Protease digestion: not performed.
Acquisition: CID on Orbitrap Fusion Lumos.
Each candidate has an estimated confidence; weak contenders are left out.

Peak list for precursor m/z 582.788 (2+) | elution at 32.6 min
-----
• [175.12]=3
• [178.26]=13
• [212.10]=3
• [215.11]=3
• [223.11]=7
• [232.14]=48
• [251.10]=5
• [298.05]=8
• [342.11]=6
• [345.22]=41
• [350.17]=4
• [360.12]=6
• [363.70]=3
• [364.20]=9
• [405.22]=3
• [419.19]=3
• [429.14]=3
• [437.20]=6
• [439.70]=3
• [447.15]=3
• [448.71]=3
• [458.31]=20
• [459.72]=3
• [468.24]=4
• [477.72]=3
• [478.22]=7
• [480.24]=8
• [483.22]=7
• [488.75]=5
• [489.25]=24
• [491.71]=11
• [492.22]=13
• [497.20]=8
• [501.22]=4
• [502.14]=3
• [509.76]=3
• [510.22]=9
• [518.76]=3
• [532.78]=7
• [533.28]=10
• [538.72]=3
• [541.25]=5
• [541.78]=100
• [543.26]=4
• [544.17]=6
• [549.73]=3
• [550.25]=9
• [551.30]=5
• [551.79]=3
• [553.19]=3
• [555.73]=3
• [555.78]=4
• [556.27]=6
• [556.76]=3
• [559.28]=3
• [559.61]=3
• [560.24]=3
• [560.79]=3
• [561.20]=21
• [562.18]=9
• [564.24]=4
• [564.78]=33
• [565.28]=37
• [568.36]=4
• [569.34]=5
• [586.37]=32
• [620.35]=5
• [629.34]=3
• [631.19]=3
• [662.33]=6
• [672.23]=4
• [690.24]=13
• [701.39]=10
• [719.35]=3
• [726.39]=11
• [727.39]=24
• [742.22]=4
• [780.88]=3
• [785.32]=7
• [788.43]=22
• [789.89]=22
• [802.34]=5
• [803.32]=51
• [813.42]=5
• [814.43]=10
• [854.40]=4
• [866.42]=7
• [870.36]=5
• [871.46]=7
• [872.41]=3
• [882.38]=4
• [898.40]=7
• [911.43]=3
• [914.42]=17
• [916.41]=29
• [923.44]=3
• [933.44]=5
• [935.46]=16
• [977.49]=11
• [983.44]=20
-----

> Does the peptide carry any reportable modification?
Yes. What should be reported: oxidation on M3.

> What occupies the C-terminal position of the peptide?
R = arginine.

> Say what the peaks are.
b7-NH3 803.32 | y2 232.14 | y3 345.22 | y5 586.37 | b8-NH3 916.41 | y7 788.43 | b5-H2O 561.20 | y4 458.31 | y8 935.46 | b6-NH3 690.24 | y6 701.39 | b5-NH3 562.18 | y8-CH4SO 871.46 | b3-NH3 360.12 | y5-NH3 569.34 | b8 933.44 | b7-H2O 802.34 | y8^2 468.24 | y8-NH3^2 459.72 | b2-H2O 212.10 | b4-NH3 447.15 | y2-NH3 215.11 | y1 175.12 | y9^2 518.76

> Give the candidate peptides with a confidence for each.
1) QTM(+15.99)SDQIIGR | 99%
Another precursor seems to contribute: SVYSPSGPVNR/2 at m/z 581.80, with b3 350.17 | b4 437.20 | y6 629.34 | y7 726.39 | y8 813.42